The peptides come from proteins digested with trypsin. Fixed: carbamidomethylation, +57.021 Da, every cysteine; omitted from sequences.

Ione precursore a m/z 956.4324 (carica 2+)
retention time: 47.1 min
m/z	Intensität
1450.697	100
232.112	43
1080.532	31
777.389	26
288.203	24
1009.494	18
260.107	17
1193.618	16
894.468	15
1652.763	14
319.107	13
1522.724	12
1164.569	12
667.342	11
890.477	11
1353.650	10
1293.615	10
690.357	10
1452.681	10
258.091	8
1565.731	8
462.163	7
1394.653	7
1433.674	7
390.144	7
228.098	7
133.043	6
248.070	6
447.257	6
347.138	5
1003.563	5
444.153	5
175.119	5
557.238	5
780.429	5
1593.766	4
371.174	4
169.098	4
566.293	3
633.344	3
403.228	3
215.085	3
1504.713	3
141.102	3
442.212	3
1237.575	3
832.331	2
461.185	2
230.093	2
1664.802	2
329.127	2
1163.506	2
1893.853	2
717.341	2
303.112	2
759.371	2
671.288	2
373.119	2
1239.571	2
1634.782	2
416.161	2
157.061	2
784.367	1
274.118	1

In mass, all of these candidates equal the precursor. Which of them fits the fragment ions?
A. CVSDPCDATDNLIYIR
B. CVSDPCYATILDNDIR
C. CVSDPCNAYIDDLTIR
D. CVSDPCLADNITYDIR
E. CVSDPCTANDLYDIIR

Candidate D: CVSDPCLADNITYDIR.

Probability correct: 99%
Fragment matches: {"133.043": "a(1)", "175.119": "y(1)", "232.112": "a(2)", "258.091": "internal PC", "260.107": "b(2)", "288.203": "y(2)", "329.127": "b(3)-H2O", "347.138": "b(3)", "371.174": "internal PCL", "373.119": "internal DPC", "403.228": "y(3)", "442.212": "internal PCLA", "444.153": "b(4)-H2O", "462.163": "b(4)", "557.238": "internal PCLAD", "566.293": "y(4)", "667.342": "y(5)", "717.341": "y(12)-NH3^2+", "780.429": "y(6)", "832.331": "b(7)", "894.468": "y(7)", "1009.494": "y(8)", "1080.532": "y(9)", "1193.618": "y(10)", "1353.650": "y(11)", "1433.674": "y(12)-NH3", "1450.697": "y(12)", "1565.731": "y(13)", "1652.763": "y(14)"}